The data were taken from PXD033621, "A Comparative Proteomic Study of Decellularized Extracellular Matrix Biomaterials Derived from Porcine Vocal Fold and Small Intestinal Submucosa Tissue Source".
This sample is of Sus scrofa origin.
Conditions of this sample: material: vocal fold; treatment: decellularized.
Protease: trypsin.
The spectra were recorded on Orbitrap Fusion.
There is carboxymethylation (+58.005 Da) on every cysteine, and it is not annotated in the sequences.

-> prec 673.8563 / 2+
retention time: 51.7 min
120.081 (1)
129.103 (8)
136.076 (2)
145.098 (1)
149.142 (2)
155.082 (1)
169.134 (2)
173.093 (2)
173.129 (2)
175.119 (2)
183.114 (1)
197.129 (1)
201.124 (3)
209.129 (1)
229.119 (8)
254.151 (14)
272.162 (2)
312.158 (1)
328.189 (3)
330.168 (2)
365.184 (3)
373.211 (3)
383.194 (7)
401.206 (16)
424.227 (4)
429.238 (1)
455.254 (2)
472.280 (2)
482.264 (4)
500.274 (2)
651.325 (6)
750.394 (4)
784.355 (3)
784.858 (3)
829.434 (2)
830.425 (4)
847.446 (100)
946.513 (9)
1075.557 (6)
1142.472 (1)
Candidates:
1. ATVEVPVGSFQGR - 0.99
Mods: none
Error: -0.7 ppm
Intensity explained: 90%
Bonds covered: 7 of 12
Precursor neutral mass: 1345.698 Da
Fragment assignments: 175.119 y1, 651.325 y6, 750.394 y7, 847.446 y8, 424.227 y8^2, 946.513 y9, 1075.557 y10, 173.093 b2, 272.162 b3, 401.206 b4, 500.274 b5, 829.434 y8-H2O, 830.425 y8-NH3, 155.082 b2-H2O, 254.151 b3-H2O, 383.194 b4-H2O, 482.264 b5-H2O, 145.098 a2, 373.211 a4, 472.280 a5, 169.134 internal-VP-CO, 173.129 internal-TV-CO, 183.114 internal-TV-H2O, 197.129 internal-VP, 201.124 internal-TV, 229.119 internal-VE, 312.158 internal-TVE-H2O, 328.189 internal-VEV, 330.168 internal-TVE, 429.238 internal-TVEV, 120.081 imm(F)